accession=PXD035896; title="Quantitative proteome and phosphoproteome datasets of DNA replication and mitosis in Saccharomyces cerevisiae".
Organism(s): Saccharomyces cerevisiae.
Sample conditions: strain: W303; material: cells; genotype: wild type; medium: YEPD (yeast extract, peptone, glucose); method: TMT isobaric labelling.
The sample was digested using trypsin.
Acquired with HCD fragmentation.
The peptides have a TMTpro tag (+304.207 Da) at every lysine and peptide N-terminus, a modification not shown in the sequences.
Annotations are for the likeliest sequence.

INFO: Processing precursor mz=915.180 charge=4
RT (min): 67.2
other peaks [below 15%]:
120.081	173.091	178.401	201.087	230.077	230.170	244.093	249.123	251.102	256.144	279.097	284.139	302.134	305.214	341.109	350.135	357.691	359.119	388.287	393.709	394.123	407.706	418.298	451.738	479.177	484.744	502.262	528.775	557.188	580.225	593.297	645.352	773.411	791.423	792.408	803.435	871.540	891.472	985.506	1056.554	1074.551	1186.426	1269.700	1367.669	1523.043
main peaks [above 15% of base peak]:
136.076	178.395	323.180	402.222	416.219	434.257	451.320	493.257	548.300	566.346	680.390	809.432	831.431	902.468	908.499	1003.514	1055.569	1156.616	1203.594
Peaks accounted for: 120.08 immonium F; 136.08 immonium Y; 173.09 int AT; 201.09 int AE; 230.08 int DN; 244.09 int NE; 249.12 int TF; 251.10 int YD-CO; 256.14 int PW-CO; 279.10 int YD; 284.14 int PW; 302.13 int TAE; 305.21 cleaved tag; 341.11 int EDN-H2O; 350.14 int YDA; 359.12 int EDN; 394.12 int DYD; 434.26 b1; 451.32 y1; 479.18 int AEYD; 548.30 b2; 557.19 int YDYD; 566.35 y2; 645.35 b3; 680.39 y3; 791.42 y4-H2O; 792.41 y4-NH3; 803.44 a4; 809.43 y4; 831.43 b4; 891.47 y5-NH3; 902.47 b5; 908.50 y5; 985.51 b6-H2O; 1003.51 b6; 1055.57 y6; 1074.55 b7; 1156.62 y7; 1203.59 b8; 1269.70 y8
Possible peptides: {"ENPWATAEYDYDAAEDNELTFVENDK": "very strong"}
Mods: only the fixed ones
Share of listed intensity explained: 65%
Protein: Actin-binding protein (ABP1, P15891)
Position in protein: 533-558
Taxon: Saccharomyces cerevisiae
Observed mass: 3656.691 Da
Order taken from the database: Y9-E18